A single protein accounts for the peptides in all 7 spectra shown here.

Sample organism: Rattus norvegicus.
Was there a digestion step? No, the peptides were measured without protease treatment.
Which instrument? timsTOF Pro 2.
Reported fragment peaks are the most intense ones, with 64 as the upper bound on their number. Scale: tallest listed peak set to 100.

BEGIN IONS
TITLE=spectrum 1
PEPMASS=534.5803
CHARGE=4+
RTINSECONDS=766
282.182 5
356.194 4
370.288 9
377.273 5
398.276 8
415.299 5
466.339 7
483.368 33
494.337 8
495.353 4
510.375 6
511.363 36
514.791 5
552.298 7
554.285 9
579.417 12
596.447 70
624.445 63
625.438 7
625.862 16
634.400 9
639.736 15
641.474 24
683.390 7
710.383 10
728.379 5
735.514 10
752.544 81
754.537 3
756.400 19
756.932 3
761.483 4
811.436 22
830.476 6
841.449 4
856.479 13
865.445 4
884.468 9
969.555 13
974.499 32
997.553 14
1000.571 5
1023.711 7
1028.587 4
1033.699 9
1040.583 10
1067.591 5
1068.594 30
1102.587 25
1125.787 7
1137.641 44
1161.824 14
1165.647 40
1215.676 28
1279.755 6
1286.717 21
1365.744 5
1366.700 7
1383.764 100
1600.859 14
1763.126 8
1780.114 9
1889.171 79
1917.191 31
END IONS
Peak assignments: 282.18 (int. PAI), 356.19 (y3+), 370.29 (a3+), 398.28 (b3+), 483.37 (a4+), 494.34 (b4-NH3+), 511.36 (b4+), 554.29 (y5+), 596.45 (a5+), 624.45 (b5+), 625.44 (b5+ M+1), 639.74 (b16+++), 683.39 (y12-H2O++), 710.38 (y6+), 735.51 (b6-NH3+), 752.54 (b6+), 811.44 (y7+), 974.50 (y8+), 1033.70 (b9+), 1102.59 (y9+), 1161.82 (b10+), 1215.68 (y10+), 1286.72 (y11+), 1365.74 (y12-H2O+), 1366.70 (y12-NH3+), 1383.76 (y12+), 1763.13 (b15-NH3+), 1780.11 (b15+), 1889.17 (a16+), 1917.19 (b16+)
Proposed sequence: RKLILKPAIKYTRPTHLS, probability 99%

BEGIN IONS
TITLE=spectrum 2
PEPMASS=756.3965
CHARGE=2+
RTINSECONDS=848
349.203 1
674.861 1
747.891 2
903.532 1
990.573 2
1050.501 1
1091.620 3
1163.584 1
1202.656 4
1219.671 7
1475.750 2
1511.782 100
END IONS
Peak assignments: 349.20 (y3+), 674.86 (y12++), 747.89 (precursor-NH3++), 903.53 (y8+), 990.57 (y9+), 1050.50 (b9+), 1091.62 (y10+), 1163.58 (b10+), 1202.66 (y11-NH3+), 1219.67 (y11+), 1511.78 (precursor+)
Proposed sequence: YEQTSAKELITTK, probability 99%

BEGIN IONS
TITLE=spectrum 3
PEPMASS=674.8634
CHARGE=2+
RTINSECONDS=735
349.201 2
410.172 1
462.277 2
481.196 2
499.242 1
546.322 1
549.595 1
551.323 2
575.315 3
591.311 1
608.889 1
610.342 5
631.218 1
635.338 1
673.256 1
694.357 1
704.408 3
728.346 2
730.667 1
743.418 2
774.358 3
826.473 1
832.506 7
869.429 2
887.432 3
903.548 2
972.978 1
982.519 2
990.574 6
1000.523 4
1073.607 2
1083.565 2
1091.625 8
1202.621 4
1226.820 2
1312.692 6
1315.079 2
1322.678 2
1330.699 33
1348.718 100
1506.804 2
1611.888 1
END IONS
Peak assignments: 349.20 (y3+), 462.28 (y4+), 546.32 (y10++), 610.34 (y11++), 704.41 (y6+), 774.36 (b7+), 832.51 (y7+), 869.43 (b8-H2O+), 887.43 (b8+), 903.55 (y8+), 982.52 (b9-H2O+), 990.57 (y9+), 1000.52 (b9+), 1073.61 (y10-H2O+), 1083.57 (b10-H2O+), 1091.63 (y10+), 1202.62 (b11+), 1348.72 (precursor+)
Proposed sequence: EQTSAKELITTK, probability 99%

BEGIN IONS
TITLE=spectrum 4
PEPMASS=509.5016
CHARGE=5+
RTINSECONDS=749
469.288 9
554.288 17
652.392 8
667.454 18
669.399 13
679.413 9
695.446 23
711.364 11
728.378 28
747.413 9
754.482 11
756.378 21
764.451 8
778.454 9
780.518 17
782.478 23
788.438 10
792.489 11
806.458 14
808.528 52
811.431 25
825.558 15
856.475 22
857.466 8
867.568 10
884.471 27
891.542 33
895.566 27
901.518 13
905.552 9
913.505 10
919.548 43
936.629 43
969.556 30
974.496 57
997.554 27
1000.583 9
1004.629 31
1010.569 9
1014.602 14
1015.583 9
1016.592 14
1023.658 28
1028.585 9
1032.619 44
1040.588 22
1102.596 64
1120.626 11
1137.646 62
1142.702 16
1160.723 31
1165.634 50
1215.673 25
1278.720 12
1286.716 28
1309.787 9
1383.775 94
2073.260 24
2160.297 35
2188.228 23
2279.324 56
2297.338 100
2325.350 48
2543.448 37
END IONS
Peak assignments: 469.29 (int. PSRK), 554.29 (y5+), 695.45 (int. PSRKLI), 747.41 (y13-H2O++), 778.45 (a7+), 788.44 (b7-H2O+), 806.46 (b7+), 811.43 (y7+), 891.54 (a8+), 901.52 (b8-H2O+), 919.55 (b8+), 974.50 (y8+), 1004.63 (a9+), 1014.60 (b9-H2O+), 1015.58 (b9-NH3+), 1032.62 (b9+), 1102.60 (y9+), 1142.70 (b10-H2O+), 1160.72 (b10+), 1215.67 (y10+), 1286.72 (y11+), 1383.78 (y12+), 2297.34 (a20+), 2325.35 (b20+), 2543.45 (precursor+)
Proposed sequence: HSPSRKLILKPAIKYTRPTHLS, probability 99%

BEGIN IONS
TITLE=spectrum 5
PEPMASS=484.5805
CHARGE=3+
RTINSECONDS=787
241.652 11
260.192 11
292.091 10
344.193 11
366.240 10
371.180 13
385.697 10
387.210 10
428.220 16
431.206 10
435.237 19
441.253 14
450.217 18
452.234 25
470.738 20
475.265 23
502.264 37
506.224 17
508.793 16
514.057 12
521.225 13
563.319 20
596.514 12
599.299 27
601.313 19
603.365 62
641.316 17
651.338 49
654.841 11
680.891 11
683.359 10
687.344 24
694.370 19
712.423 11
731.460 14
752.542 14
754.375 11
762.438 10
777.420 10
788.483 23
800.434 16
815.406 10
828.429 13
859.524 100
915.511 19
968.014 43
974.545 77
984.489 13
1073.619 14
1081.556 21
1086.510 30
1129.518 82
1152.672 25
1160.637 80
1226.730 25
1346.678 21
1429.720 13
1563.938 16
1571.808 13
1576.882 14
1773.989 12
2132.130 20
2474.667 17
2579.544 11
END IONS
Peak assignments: 260.19 (y2+), 292.09 (b3+), 366.24 (y6++), 603.37 (y5+), 731.46 (y6+), 788.48 (y7+), 859.52 (y8+), 974.55 (y9+), 1073.62 (y10+), 1160.64 (y11+), 1346.68 (y13-H2O+)
Proposed sequence: SGM[Oxidation]SVDAGKTIELK, probability 99%

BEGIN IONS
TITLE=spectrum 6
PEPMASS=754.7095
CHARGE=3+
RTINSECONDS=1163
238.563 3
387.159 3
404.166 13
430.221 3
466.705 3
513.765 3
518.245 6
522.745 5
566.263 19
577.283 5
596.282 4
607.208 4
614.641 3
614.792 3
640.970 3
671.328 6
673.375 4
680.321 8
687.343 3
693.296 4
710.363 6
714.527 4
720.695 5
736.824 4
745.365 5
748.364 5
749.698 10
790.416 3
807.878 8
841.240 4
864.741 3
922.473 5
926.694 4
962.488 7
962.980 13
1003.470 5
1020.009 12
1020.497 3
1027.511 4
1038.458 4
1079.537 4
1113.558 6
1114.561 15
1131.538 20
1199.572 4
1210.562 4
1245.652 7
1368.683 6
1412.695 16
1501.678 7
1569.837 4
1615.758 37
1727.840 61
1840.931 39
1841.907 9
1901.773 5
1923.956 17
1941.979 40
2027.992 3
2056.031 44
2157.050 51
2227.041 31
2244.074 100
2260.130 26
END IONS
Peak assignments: 404.17 (y4-H2O+), 430.22 (int. LTNT), 518.25 (y5-NH3+), 522.75 (b9++), 566.26 (b10++), 614.79 (b11++), 671.33 (b12++), 745.37 (y7-H2O+), 807.88 (b15++), 962.49 (b18-H2O++), 962.98 (b18-NH3++), 1020.01 (b19-NH3++), 1020.50 (b19-NH3++ M+1), 1114.56 (y11-NH3+), 1131.54 (b10+), 1210.56 (b11-H2O+), 1412.70 (b13+), 1727.84 (b16+), 1840.93 (b17+), 1841.91 (b17+ M+1), 1923.96 (b18-H2O+), 1941.98 (b18+), 2027.99 (a19+), 2056.03 (b19+), 2157.05 (b20+)
Proposed sequence: FNFGRGHDLSPLASDILTNTS, probability 99%

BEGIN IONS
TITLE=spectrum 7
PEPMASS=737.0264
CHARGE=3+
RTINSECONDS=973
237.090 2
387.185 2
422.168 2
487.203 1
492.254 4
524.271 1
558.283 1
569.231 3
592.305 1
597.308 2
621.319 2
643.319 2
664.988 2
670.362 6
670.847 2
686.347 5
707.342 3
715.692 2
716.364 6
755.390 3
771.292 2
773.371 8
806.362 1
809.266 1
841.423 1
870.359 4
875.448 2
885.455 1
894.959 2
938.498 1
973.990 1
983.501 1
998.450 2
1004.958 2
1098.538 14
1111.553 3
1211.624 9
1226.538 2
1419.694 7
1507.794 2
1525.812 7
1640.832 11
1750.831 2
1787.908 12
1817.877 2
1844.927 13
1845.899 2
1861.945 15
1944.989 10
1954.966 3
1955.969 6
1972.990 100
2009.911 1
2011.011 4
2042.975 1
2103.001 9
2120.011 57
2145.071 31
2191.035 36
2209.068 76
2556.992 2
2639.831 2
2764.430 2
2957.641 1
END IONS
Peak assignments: 237.09 (y2+), 387.19 (b7++), 422.17 (y4+), 492.25 (b9++), 558.28 (b5+), 569.23 (y5+), 597.31 (b11-H2O++), 670.36 (b12++), 686.35 (b6+), 715.69 (precursor-CH4SO+++), 771.29 (y7+), 773.37 (b7+), 806.36 (y8-CH4SO+), 870.36 (y8+), 885.46 (b16-H2O++), 983.50 (b9+), 998.45 (y9+), 1098.54 (b10+), 1111.55 (y10+), 1211.62 (b11+), 1226.54 (y11+), 1419.69 (y13-NH3+), 1507.79 (b14-H2O+), 1525.81 (b14+), 1640.83 (b15+), 1787.91 (b16+), 1844.93 (b17+), 1944.99 (a18+), 1954.97 (b18-H2O+), 1955.97 (b18-NH3+), 1972.99 (b18+), 2009.91 (y18+), 2103.00 (b19-NH3+), 2120.01 (b19+), 2209.07 (precursor+)
Proposed sequence: AKKDDQSPLDIKVSDFGQM[Oxidation]A, probability 99%

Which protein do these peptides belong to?
Microtubule-associated protein 2 (Map2, P15146).